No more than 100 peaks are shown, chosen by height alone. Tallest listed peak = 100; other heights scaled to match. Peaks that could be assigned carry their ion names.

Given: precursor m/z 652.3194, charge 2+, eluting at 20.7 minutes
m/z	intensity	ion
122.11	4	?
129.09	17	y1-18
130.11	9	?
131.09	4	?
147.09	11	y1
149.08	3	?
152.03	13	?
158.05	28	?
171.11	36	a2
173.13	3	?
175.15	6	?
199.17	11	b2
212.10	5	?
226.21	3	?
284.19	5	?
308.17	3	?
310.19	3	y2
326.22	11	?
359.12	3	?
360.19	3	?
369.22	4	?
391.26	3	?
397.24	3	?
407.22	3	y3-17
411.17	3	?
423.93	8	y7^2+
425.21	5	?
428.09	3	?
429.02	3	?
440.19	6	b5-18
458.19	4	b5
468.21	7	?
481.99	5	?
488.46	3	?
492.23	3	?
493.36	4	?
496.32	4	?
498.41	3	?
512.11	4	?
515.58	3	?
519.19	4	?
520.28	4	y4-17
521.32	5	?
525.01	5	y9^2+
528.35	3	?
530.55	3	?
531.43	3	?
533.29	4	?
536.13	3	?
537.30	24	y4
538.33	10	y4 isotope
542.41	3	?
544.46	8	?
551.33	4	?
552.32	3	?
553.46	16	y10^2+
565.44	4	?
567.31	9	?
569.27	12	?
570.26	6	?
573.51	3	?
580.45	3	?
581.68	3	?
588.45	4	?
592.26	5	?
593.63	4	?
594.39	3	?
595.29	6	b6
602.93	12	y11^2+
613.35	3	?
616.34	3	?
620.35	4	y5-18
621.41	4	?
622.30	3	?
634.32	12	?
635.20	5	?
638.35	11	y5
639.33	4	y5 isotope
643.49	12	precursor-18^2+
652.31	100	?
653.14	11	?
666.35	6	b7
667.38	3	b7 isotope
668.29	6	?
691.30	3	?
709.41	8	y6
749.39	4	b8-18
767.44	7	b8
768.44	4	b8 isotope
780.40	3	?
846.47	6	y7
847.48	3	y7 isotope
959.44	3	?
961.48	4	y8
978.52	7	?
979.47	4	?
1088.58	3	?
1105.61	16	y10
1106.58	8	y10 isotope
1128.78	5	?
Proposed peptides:
1) VVGSDHATP(+15.99)NYK: very weak, 35%

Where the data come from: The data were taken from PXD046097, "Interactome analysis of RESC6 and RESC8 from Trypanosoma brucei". organism=Trypanosoma brucei. Sample conditions: strain: procyclic form 29-13; material: mitochondrial extract; extract: streptavidin pulldown of biotinylated proteins; genotype: RESC6-TurboID, RESC14 RNAi. The sample was digested using trypsin. Mass spectrometer Orbitrap Fusion Lumos, fragmentation HCD. Fragment tolerance: 0.5 m/z.